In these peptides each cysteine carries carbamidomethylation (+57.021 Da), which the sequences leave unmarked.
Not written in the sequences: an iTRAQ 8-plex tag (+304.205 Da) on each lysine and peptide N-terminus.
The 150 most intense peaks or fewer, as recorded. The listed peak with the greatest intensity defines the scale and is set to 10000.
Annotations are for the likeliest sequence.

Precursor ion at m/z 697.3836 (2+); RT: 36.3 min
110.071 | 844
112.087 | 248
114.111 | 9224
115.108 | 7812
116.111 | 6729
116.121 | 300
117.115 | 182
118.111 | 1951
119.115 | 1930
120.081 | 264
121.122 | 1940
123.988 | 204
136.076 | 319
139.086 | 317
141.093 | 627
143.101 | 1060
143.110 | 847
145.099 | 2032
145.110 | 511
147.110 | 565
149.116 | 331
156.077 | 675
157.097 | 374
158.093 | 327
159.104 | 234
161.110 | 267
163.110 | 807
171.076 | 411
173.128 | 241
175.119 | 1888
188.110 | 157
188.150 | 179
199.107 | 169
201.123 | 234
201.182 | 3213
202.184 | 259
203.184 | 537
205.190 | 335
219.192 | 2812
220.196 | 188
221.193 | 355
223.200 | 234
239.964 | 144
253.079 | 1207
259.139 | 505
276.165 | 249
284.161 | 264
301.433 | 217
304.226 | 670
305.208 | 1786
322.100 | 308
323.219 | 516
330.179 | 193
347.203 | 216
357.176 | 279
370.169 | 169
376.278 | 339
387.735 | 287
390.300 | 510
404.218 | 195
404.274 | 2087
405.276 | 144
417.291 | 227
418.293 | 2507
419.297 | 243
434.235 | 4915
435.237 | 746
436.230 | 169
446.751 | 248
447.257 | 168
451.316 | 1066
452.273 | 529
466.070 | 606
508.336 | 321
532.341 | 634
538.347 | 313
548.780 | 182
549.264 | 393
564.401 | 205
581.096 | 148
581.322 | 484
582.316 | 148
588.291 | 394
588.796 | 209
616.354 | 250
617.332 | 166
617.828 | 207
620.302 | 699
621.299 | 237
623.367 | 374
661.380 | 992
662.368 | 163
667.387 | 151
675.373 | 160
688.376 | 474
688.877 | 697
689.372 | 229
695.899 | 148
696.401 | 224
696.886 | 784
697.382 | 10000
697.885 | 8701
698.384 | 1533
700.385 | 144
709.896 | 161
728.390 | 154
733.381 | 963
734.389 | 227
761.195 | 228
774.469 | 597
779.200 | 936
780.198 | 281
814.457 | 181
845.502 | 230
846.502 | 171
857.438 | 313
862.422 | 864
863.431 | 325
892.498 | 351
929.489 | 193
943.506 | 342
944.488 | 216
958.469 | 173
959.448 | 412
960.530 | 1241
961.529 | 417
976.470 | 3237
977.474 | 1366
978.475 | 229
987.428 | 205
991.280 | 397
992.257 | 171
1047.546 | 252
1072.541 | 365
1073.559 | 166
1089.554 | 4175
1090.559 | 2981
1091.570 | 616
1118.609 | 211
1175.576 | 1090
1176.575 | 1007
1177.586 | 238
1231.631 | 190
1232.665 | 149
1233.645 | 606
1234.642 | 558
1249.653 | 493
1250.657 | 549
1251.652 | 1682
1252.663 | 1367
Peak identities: 175.119 [y1] | 276.165 [y2] | 347.203 [y3] | 434.235 [y4] | 549.264 [y5] | 620.302 [y6] | 733.381 [y7] | 862.422 [y8] | 976.470 [y9] | 418.293 [b1] | 532.341 [b2] | 661.380 [b3] | 774.469 [b4] | 845.502 [b5] | 960.530 [b6] | 1047.546 [b7] | 1118.609 [b8] | 158.093 [y1-NH3] | 259.139 [y2-NH3] | 330.179 [y3-NH3] | 958.469 [y9-H2O] | 959.448 [y9-NH3] | 943.506 [b6-NH3] | 390.300 [a1] | 688.376 [precursor-H2O^2+] | 688.877 [precursor-NH3^2+] | 697.382 [precursor^2+] | 357.176 [NEL internal] | 112.087 [imm. R-NH3] | 114.111 [reporter ion] | 115.108 [reporter ion] | 116.111 [reporter ion] | 116.121 [reporter ion] | 117.115 [reporter ion] | 118.111 [reporter ion] | 119.115 [reporter ion] | 121.122 [reporter ion] | 419.297 [b1 13C] | 435.237 [y4 13C] | 697.885 [precursor^2+ 13C] | 698.384 [precursor^2+ 13C2] | 734.389 [y7 13C] | 846.502 [b5 13C] | 863.431 [y8 13C] | 961.529 [b6 13C] | 977.474 [y9 13C] | 978.475 [y9 13C2]
Peptide call: INELADSATR
Assignment confidence: very strong
Elemental formula: C51[13C]7H100N17[15N]O21
Theoretical neutral mass: 1392.7516 Da
Share of listed intensity explained: 58%
Bond coverage: 9 of 9
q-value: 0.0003
Precursor neutral mass: 1392.753 Da
Residues the ladder does not order: none

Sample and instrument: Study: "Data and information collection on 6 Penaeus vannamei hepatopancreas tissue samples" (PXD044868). Sample organism: Penaeus vannamei. Conditions of this sample: material: hepatopancreas; treatment: white spot syndrome virus infection; time: 12 h post infection. Protease for the digest: trypsin. Acquisition was done on Q Exactive HF.